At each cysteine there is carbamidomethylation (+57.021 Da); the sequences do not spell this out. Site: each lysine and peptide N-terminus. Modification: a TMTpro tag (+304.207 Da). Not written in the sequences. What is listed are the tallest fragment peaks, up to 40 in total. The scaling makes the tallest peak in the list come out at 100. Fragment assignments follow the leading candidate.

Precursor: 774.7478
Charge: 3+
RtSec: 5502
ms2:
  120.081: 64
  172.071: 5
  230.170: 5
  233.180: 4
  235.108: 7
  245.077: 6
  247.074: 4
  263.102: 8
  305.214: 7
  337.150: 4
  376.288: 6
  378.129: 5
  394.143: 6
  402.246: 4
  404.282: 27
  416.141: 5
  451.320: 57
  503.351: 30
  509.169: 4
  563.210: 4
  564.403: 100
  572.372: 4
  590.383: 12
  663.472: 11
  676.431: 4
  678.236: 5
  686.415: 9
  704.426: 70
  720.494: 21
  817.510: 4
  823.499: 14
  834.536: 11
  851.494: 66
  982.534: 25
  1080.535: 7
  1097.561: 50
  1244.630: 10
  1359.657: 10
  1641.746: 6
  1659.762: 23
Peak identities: 451.320: y1 +K; 564.403: y2 +L; 663.472: y3 +V; 720.494: y4 +G; 834.536: y5 +N; 404.282: b1 +V; 503.351: b2 +V; 590.383: b3 +S; 704.426: b4 +N; 851.494: b5 +F; 982.534: b6 +M; 1097.561: b7 +D; 1244.630: b8 +F; 1359.657: b9 +D; 1659.762: b12 +ENG; 817.510: y5-17; 572.372: b3-18; 686.415: b4-18; 1080.535: b7-17; 1641.746: b12-18; 376.288: a1; 676.431: a4; 823.499: a5; 172.071: int. NG; 235.108: int. DF-28; 245.077: int. DE; 247.074: int. MD; 263.102: int. DF; 378.129: int. DFD; 394.143: int. FMD; 416.141: int. DENG; 509.169: int. MDFD; 120.081: imm(F); 305.214: whole tag
Sequences that fit:
* VVSNFMDFDENGVLK | 0.99
Precursor mass error: -0.3 ppm | Share of listed intensity explained: 97% | Bonds covered: 14 of 14 | Protein's organism: Rattus norvegicus | Observed mass: 2321.222 Da | Stretches of unproven order: none

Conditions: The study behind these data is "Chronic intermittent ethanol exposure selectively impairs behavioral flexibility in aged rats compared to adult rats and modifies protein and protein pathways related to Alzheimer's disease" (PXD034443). The specimen is from Rattus norvegicus. The proteins underwent trypsin digestion. Instrument = Q Exactive HF.